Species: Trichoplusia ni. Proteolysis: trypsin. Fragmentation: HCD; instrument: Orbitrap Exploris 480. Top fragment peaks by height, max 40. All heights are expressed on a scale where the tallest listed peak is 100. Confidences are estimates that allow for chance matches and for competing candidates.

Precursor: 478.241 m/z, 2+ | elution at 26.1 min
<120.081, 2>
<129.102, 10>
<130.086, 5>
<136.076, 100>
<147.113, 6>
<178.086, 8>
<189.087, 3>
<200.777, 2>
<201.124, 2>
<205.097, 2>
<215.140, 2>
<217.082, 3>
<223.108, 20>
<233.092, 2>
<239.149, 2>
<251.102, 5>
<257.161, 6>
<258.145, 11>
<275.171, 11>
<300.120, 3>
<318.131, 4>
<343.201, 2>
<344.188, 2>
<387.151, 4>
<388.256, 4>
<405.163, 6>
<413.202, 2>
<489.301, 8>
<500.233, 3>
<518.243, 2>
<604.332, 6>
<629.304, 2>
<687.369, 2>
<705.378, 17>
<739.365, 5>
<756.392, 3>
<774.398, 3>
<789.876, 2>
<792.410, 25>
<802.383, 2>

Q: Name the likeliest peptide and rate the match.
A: YSTDTIQK (confident, 99%)

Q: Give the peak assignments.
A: 147.113 -> y1, 275.171 -> y2, 388.256 -> y3, 489.301 -> y4, 604.332 -> y5, 705.378 -> y6, 792.410 -> y7, 251.102 -> b2, 129.102 -> y1-H2O, 130.086 -> y1-NH3, 257.161 -> y2-H2O, 258.145 -> y2-NH3, 687.369 -> y6-H2O, 344.188 -> y6-H2O(2+), 774.398 -> y7-H2O, 233.092 -> b2-H2O, 223.108 -> a2, 189.087 -> ST internal, 215.140 -> TI internal, 217.082 -> TD internal, 300.120 -> TDT-H2O internal, 318.131 -> TDT internal, 343.201 -> TIQ internal, 405.163 -> STDT internal, 136.076 -> imm(Y)